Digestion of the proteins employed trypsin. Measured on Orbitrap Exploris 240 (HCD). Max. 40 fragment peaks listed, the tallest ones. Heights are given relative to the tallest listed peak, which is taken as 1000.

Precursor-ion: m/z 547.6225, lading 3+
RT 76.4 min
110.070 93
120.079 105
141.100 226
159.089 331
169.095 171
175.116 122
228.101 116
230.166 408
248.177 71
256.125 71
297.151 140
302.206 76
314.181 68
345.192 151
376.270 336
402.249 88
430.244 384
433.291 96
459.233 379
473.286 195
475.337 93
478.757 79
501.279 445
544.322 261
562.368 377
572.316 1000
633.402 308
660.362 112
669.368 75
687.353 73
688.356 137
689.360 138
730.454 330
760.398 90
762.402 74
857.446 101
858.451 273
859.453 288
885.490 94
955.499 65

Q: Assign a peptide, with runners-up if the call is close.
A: (+229.16)-AEAWPPAQISWR 99%

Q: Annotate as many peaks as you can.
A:
159.089	imm. W
175.116	y1+
230.166	intact tag
297.151	PAQ internal
402.249	a2+
430.244	b2+
473.286	a3+
501.279	b3+
687.353	b4+
689.360	y5+
760.398	y6+
857.446	y7+

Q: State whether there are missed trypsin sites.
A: Zero missed sites.

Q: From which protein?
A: Intercellular adhesion molecule 5 (Icam5, Q60625), residues 769 to 780.